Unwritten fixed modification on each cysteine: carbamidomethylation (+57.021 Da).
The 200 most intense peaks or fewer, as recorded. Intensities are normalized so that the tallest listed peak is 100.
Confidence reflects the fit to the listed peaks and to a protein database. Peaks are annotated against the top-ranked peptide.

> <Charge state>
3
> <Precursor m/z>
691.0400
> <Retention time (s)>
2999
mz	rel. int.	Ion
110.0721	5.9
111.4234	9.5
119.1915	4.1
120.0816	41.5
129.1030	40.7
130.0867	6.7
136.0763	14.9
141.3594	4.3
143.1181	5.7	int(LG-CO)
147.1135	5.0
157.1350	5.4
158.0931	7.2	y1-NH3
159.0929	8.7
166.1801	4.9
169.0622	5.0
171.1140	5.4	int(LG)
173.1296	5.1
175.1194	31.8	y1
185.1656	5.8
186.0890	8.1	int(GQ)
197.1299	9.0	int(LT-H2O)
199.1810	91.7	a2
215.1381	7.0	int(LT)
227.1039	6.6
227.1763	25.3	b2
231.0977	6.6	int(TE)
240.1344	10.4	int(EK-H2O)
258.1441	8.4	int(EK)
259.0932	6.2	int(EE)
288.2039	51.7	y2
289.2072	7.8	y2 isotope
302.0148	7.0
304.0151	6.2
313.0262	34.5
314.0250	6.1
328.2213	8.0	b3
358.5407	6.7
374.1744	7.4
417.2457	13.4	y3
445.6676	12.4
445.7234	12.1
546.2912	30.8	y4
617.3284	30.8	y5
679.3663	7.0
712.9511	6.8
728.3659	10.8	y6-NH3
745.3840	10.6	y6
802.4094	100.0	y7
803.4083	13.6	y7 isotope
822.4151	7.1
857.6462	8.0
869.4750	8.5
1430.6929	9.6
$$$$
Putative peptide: LLTEEKLAEELGQAEELR
Assignment confidence: highly likely
Modifications: none; Calculated mass: 2070.0845 Da; Precursor error: +6.6 ppm; Backbone bonds with an ion: 9 of 17; Protein match: NBPF family member NBPF3 (NBPF3, Q9H094); Position in protein: 132-149; Species: Homo sapiens; Neutral mass: 2070.098 Da; Stretches of unproven order: E4-L11

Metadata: Species sampled: Homo sapiens. Protein digestion was performed with trypsin. Fragmentation technique: HCD.